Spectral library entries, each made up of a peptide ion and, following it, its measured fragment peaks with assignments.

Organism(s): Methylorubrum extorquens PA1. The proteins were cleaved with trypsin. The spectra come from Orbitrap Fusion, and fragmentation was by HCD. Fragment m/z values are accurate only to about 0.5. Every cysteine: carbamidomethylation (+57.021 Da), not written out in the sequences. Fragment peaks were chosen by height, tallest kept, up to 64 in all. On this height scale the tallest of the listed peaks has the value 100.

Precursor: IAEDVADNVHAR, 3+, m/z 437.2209
-----
m=129.1 h=57
m=130.1 h=23
m=143.3 h=38
m=157.1 h=79 a2 or y1-H2O
m=171.2 h=48
m=173.1 h=23
m=175.0 h=38 y1
m=185.1 h=100 b2
m=186.2 h=17
m=187.1 h=58
m=199.2 h=16
m=201.1 h=24
m=211.1 h=21
m=215.1 h=16
m=227.1 h=23
m=245.2 h=36
m=246.3 h=32
m=271.8 h=18
m=284.1 h=40
m=298.0 h=27
m=298.9 h=21
m=312.3 h=17
m=316.1 h=43
m=326.0 h=19
m=336.1 h=19
m=343.1 h=16
m=345.2 h=23
m=356.5 h=17 y6²⁺
m=371.2 h=16
m=375.0 h=23
m=378.8 h=29
m=383.2 h=50 y3
m=385.0 h=20
m=390.2 h=32
m=391.4 h=37
m=400.2 h=18
m=416.3 h=36
m=432.5 h=19
m=441.4 h=29 y8²⁺
m=443.0 h=24
m=446.4 h=26
m=482.3 h=37 y4
m=491.3 h=95
m=492.3 h=16
m=499.0 h=21 y9²⁺
m=528.4 h=25 b5
m=545.4 h=37
m=549.3 h=27
m=554.5 h=30
m=555.4 h=53
m=590.4 h=66
m=591.3 h=16
m=596.3 h=49 y5
m=643.6 h=16
m=689.5 h=19
m=694.4 h=20
m=703.5 h=56
m=711.4 h=50 y6
m=712.5 h=20 y6 M+1
m=781.4 h=56
m=782.4 h=98 y7
m=783.3 h=39 y7 M+1
m=881.6 h=16 y8
m=996.5 h=18 y9
-----
Conf.: very high

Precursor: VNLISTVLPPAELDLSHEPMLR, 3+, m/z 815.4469
-----
m=207.1 h=3
m=214.1 h=26 b2
m=215.2 h=4
m=263.8 h=3
m=270.1 h=5
m=274.2 h=3
m=281.6 h=5
m=282.3 h=3
m=298.9 h=3
m=300.1 h=3
m=326.5 h=3
m=327.2 h=28 b3
m=328.3 h=3
m=341.2 h=10
m=355.1 h=11
m=395.3 h=7
m=401.2 h=5 y3-H2O
m=409.4 h=5
m=410.4 h=3
m=412.3 h=5 a4
m=414.2 h=5
m=416.2 h=3
m=440.2 h=4 b4
m=496.3 h=3
m=497.3 h=3
m=516.2 h=8 y4
m=517.2 h=3 y4 M+1
m=555.2 h=4
m=575.2 h=5
m=583.4 h=3
m=591.4 h=4
m=605.2 h=3
m=606.2 h=3
m=612.8 h=3
m=645.3 h=3 y5
m=646.3 h=3
m=657.1 h=3
m=701.4 h=10
m=709.3 h=4
m=749.9 h=4
m=754.8 h=13 y13²⁺
m=782.1 h=3
m=796.4 h=3
m=803.2 h=100 y14²⁺
m=803.9 h=48
m=804.7 h=5
m=806.6 h=3
m=850.7 h=3
m=859.8 h=31 y15²⁺
m=860.6 h=7
m=913.0 h=3
m=982.8 h=4
m=985.4 h=4
m=989.5 h=3
m=1003.2 h=3 y18²⁺
m=1074.0 h=3
m=1080.3 h=3
m=1089.7 h=4
m=1150.4 h=3
m=1168.9 h=4
m=1507.7 h=4 y13
m=1508.9 h=3 y13 M+1
m=1604.9 h=7 y14
m=1606.9 h=4
-----
Conf.: very high

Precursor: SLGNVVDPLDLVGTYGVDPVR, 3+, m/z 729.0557
-----
m=120.1 h=15
m=136.1 h=36 immonium Y
m=173.1 h=20 a2
m=201.2 h=23 b2
m=217.1 h=10
m=243.2 h=10
m=271.0 h=19
m=285.2 h=12
m=297.2 h=10
m=326.1 h=14
m=353.3 h=17 y3-H2O
m=371.2 h=95 y3
m=372.2 h=21
m=391.4 h=13
m=439.4 h=17
m=444.5 h=17
m=453.2 h=18
m=471.3 h=24 b5
m=486.2 h=21 y4
m=510.3 h=10
m=535.3 h=12
m=539.7 h=12
m=552.2 h=20
m=565.8 h=10
m=567.0 h=18
m=570.4 h=12 b6
m=596.5 h=11
m=611.9 h=13 b12²⁺
m=639.4 h=27
m=641.5 h=10
m=642.3 h=100 y6
m=643.5 h=25 y6 M+1
m=653.5 h=10
m=672.8 h=16
m=675.3 h=11
m=685.4 h=12 b7
m=694.1 h=15
m=711.6 h=10
m=712.7 h=14
m=717.5 h=12
m=719.8 h=32
m=725.1 h=19
m=742.0 h=26
m=742.7 h=18
m=781.8 h=12
m=799.3 h=10
m=800.0 h=12
m=805.5 h=25 y7
m=814.4 h=13
m=822.1 h=11
m=844.4 h=11
m=863.4 h=14
m=882.3 h=11
m=914.3 h=24
m=916.6 h=10
m=932.2 h=11
m=945.6 h=31 y9-H2O
m=963.6 h=69 y9
m=964.5 h=13
m=1007.3 h=14
m=1010.6 h=29 b10
m=1044.7 h=13
m=1123.6 h=17 b11
m=1124.7 h=17
-----
Conf.: very high

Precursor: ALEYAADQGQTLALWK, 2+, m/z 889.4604
-----
m=129.2 h=26
m=136.1 h=24 immonium Y
m=157.1 h=100 a2
m=159.2 h=20 immonium W
m=184.1 h=24
m=185.2 h=96 b2
m=200.1 h=22
m=214.2 h=19
m=265.0 h=29
m=283.3 h=19
m=293.2 h=19
m=294.1 h=20
m=314.2 h=72 b3
m=333.2 h=80 y2
m=334.2 h=19
m=341.0 h=18
m=346.1 h=28
m=355.1 h=21
m=359.1 h=21
m=372.1 h=22
m=385.1 h=24
m=386.2 h=20
m=406.3 h=24
m=417.1 h=64
m=432.4 h=24
m=446.2 h=60 y3
m=447.6 h=26
m=449.2 h=25 a4
m=477.2 h=28 b4
m=483.3 h=20
m=503.3 h=40
m=514.9 h=19
m=517.3 h=34 y4
m=520.2 h=24 a5
m=532.2 h=21
m=548.1 h=22
m=611.6 h=19
m=616.9 h=19
m=630.7 h=21
m=632.0 h=20
m=675.8 h=25
m=679.3 h=21
m=686.3 h=18
m=687.4 h=23
m=693.1 h=20
m=731.4 h=42 y6
m=732.7 h=35 y13²⁺
m=733.4 h=19
m=734.6 h=19
m=757.4 h=21
m=807.5 h=23
m=868.4 h=22
m=869.6 h=19
m=903.5 h=23
m=916.6 h=67 y8
m=917.6 h=37 y8 M+1
m=985.2 h=19
m=1003.6 h=24
m=1010.7 h=20
m=1045.5 h=28
m=1159.7 h=47 y10
m=1230.7 h=30 y11
m=1231.7 h=41
m=1302.8 h=26
-----
Conf.: very high